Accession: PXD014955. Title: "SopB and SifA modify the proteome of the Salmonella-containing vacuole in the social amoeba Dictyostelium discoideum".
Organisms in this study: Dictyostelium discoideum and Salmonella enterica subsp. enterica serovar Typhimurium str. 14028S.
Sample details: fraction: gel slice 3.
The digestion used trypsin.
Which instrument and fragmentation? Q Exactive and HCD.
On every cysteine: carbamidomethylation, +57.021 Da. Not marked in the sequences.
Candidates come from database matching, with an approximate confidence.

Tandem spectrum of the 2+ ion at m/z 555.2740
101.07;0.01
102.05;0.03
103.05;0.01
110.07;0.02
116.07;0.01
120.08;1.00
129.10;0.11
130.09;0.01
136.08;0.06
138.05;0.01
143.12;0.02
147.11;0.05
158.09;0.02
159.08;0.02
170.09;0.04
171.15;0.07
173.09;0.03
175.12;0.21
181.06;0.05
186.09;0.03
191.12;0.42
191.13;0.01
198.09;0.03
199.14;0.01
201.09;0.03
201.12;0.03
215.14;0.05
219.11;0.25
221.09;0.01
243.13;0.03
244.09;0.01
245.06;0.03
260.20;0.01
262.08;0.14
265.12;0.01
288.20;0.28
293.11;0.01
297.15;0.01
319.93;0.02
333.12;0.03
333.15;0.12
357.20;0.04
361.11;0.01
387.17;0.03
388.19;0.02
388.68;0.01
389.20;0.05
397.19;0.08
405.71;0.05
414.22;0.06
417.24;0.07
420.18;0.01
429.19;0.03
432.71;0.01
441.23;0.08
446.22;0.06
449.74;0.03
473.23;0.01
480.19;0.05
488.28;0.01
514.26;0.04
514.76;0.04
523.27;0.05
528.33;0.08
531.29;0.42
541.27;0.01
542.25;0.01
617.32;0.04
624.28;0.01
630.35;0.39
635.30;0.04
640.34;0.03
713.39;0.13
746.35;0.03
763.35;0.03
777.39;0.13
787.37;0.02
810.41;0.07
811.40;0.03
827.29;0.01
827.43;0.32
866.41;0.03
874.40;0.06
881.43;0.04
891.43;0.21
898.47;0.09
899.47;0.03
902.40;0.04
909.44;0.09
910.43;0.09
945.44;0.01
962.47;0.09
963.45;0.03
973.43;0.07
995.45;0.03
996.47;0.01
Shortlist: {"FANM[Oxidation]VNEIR": 0.99}
Modified residues: oxidation on M4; Formula: C47H76N14O15S; Calculated mass: 1108.5335 Da; Precursor mass error: -0.1 ppm; Explained intensity: 70%; Bonds covered: 8 of 8; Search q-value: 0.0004; From protein: Protein pirA (pirA, Q6UK63); Taxon: Dictyostelium discoideum; Measured neutral mass: 1108.533 Da; Order not fixed by the main ion series: none
Fragment ions:
- Imm-E, 102.05
- Imm-F, 120.08
- y1-NH3, 158.09
- y1, 175.12
- int(AN), 186.09
- a2, 191.12
- int(EI-CO), 215.14
- b2, 219.11
- int(EI), 243.13
- int(NE), 244.09
- int(NM[Oxidation]), 262.08
- y2, 288.20
- int(ANM[Oxidation]), 333.12
- b3, 333.15
- y6-CH4SO 2+, 357.20
- y6 2+, 389.20
- y7-CH4SO 2+, 414.22
- y3, 417.24
- y7 2+, 446.22
- b4, 480.19
- y4-NH3, 514.26
- precursor-CH4SO 2+, 523.27
- y4, 531.29
- y5, 630.35
- y6-CH4SO, 713.39
- y6, 777.39
- y7-CH4SO, 827.43
- y7-NH3, 874.40
- y7, 891.43
- y8-CH4SO, 898.47
- y8-NH3, 945.44
- y8, 962.47